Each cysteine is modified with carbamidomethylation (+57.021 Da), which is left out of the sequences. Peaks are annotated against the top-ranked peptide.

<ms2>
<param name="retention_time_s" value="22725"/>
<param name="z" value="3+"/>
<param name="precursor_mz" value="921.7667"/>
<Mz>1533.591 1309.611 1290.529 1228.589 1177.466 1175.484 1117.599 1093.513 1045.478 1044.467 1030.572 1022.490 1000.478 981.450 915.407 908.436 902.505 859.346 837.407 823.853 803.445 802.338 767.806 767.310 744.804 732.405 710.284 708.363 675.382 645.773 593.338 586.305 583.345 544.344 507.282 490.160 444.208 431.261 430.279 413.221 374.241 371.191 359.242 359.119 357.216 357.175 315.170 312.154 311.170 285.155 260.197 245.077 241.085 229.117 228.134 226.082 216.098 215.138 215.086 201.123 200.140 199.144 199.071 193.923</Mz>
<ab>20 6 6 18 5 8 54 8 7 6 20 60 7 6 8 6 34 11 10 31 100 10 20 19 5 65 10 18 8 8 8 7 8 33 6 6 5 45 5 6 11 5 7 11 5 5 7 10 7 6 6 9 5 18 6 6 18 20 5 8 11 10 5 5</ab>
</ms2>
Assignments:
200.14	internal-NL-CO
201.12	internal-LS
215.14	b(2)
216.10	internal-TN
228.13	internal-NL
245.08	internal-ED
260.20	y(2)
285.16	internal-IGN
311.17	b(3)-H2O
312.15	b(3)-NH3
357.18	internal-ENL
357.22	y(3)-NH3
359.12	internal-DEN
374.24	y(3)
431.26	y(4)
444.21	b(4)
490.16	internal-MDEN
507.28	y(10)-NH3(2+)
544.34	y(5)
645.77	b(11)(2+)
675.38	y(6)
710.28	b(12)(2+)
732.41	y(7)
767.31	b(13)(2+)
767.81	b(13)(2+) isotope
803.45	y(8)
823.85	b(14)(2+)
902.51	y(9)
915.41	b(8)
1030.57	y(10)
1044.47	b(9)
1045.48	b(9) isotope
1117.60	y(11)
1175.48	b(10)
1290.53	b(11)
1533.59	b(13)
Match: ITNDAREDEMDENLSQVAGMIGNLK
Match confidence: near certain
Mods: none
Explained intensity: 70%
Bonds covered: 18 of 24
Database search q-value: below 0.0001
Protein match: Synaptosomal-associated protein (TRIADDRAFT_63490, B3RKY2)
Position in protein: 139-163
Precursor neutral mass: 2762.278 Da
Order taken from the database: I1-T2, N3-D4, A5-D8, L24-K25

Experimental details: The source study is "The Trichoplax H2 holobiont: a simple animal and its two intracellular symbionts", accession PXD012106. This one is from Trichoplax sp. H2. Sample details: material: whole animals. Proteins were subjected to digestion with trypsin. How were the spectra acquired? On Q Exactive, using HCD.